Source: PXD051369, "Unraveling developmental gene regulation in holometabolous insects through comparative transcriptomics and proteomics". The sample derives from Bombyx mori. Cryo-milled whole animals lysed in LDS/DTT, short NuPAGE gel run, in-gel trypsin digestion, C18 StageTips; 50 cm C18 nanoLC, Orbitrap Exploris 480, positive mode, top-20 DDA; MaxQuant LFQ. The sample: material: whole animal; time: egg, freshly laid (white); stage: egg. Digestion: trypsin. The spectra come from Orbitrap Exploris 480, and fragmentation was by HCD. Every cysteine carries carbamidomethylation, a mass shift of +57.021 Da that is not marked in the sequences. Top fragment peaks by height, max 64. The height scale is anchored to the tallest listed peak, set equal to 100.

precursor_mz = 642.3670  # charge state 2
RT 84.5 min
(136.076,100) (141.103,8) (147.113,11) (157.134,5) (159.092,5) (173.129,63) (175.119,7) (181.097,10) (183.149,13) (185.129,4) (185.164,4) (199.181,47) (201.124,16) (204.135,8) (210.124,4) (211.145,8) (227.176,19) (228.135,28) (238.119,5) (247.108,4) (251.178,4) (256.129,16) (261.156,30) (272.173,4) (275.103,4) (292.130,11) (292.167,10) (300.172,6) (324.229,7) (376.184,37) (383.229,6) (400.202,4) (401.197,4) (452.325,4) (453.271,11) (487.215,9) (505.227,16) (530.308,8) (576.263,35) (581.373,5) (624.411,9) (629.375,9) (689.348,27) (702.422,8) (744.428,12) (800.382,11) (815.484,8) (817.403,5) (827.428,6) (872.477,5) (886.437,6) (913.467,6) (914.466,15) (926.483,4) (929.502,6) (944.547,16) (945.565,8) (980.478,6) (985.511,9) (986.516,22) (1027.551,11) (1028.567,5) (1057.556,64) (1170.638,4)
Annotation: 175.119 = y1; 530.308 = y4; 629.375 = y5; 872.477 = y7; 929.502 = y8; 986.516 = y9; 1057.556 = y10; 1170.638 = y11; 227.176 = b2; 199.181 = a2; 159.092 = W immonium
Likeliest peptide: IIAGGGWVQLNR (0.99)
Formula: C58H94N18O15; Theoretical neutral mass: 1282.7146 Da; Explained intensity: 22%; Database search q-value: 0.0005
Probable second peptide in the scan: SIYKPILEYQLAEDGGK, 3+, precursor 642.01. Ions: 147.113 = y1; 201.124 = b2; 204.135 = y2; 261.156 = y3; 376.184 = y4; 505.227 = y5; 576.263 = y6; 689.348 = y7; 702.422 = b6; 817.403 = y8; 944.547 = b8